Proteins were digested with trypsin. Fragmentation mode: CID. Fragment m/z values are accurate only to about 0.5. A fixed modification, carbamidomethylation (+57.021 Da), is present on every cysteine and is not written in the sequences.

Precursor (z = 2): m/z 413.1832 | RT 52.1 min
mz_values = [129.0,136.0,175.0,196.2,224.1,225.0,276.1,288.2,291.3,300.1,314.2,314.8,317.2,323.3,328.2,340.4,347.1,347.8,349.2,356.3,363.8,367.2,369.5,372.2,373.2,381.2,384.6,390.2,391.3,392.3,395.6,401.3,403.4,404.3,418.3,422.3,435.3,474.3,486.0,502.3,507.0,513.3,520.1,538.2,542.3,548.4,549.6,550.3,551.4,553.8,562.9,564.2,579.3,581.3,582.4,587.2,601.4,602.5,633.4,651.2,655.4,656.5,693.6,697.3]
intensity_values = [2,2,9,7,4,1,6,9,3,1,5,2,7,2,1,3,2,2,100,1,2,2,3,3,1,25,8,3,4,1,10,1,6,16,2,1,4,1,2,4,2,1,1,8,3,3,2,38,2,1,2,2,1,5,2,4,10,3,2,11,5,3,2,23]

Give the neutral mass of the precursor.
From (m/z − 1.00728) × 2 we get 824.352 Da.

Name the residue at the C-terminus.
Arginine, written R.

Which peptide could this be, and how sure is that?
GAM[Oxidation]DM[Oxidation]IR, high, 99%

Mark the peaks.
| m/z | ion |
|---|---|
| 349.2 | y5++ |
| 550.3 | y4 |
| 697.3 | y5 |
| 404.3 | precursor-H2O++ |
| 651.2 | b6 |
| 288.2 | y2 |
| 175.0 | y1 |
| 384.6 | y6++ |
| 538.2 | b5 |
| 276.1 | b3 |
| 435.3 | y3 |
| 129.0 | b2 |
| 551.4 | y4 isotope |

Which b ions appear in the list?
b2, b3, b5 and b6.

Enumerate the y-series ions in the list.
y1, y2, y3, y4, y5 and y6.

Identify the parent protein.
Protein IolH (iolH, P42418), residues 157 to 163.